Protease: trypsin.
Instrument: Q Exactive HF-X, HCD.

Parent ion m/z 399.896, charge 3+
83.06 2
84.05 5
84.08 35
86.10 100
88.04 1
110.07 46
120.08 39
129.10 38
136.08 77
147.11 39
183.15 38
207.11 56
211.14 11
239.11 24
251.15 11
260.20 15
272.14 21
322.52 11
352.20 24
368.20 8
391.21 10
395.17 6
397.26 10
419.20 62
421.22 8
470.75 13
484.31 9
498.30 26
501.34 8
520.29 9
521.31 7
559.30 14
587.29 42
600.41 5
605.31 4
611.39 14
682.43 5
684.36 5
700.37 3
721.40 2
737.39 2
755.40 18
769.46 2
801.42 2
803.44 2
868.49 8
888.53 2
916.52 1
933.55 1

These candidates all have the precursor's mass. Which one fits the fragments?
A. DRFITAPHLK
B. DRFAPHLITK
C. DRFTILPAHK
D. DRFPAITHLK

Chosen: D (DRFPAITHLK). The b and y ion matches total 6 for A, 5 for B, 3 for C and 9 for D.

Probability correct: 0.99
Annotated peaks: 84.08 = Imm-K-NH3, 86.10 = Imm-L/I, 88.04 = a1, 110.07 = Imm-H, 120.08 = Imm-F, 129.10 = y1-H2O, 147.11 = y1, 239.11 = int(TH), 251.15 = int(HL), 260.20 = y2, 272.14 = b2, 352.20 = int(ITH), 391.21 = a3, 397.26 = y3, 419.20 = b3, 498.30 = y4, 520.29 = int(PAITH), 559.30 = a5, 587.29 = b5, 611.39 = y5, 682.43 = y6